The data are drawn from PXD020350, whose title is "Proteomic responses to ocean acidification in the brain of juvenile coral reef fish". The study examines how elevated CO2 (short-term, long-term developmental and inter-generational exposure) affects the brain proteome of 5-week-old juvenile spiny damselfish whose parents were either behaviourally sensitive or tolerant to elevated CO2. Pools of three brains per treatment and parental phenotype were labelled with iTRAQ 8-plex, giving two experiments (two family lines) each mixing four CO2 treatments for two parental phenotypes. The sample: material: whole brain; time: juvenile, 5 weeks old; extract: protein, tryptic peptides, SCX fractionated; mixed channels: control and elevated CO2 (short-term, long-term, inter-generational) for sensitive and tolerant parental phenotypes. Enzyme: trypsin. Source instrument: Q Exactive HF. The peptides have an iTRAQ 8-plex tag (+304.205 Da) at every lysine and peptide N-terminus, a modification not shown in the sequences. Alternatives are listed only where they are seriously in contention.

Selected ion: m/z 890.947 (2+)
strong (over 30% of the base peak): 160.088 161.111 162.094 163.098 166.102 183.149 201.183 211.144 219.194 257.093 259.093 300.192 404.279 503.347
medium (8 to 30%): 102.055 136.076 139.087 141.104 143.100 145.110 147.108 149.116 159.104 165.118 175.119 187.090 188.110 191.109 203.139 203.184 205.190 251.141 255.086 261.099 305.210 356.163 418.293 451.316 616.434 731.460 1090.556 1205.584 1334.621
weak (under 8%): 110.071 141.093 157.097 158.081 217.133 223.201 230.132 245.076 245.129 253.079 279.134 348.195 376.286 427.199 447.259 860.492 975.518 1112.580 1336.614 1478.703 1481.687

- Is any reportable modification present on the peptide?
  The answer is no.

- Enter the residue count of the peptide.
  It has 13 residues.

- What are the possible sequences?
  1. VVLDEDDDEFPLA [firm]

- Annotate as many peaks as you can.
  203.139: y2
300.192: y3
447.259: y4
404.279: b1
503.347: b2
616.434: b3
731.460: b4
860.492: b5
975.518: b6
1090.556: b7
1205.584: b8
1334.621: b9
1481.687: b10
376.286: a1
102.055: E immonium
305.210: whole tag

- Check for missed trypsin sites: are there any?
  None were missed.

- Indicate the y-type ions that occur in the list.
  y2, y3 and y4.

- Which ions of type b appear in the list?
  b1, b2, b3, b4, b5, b6, b7, b8, b9 and b10.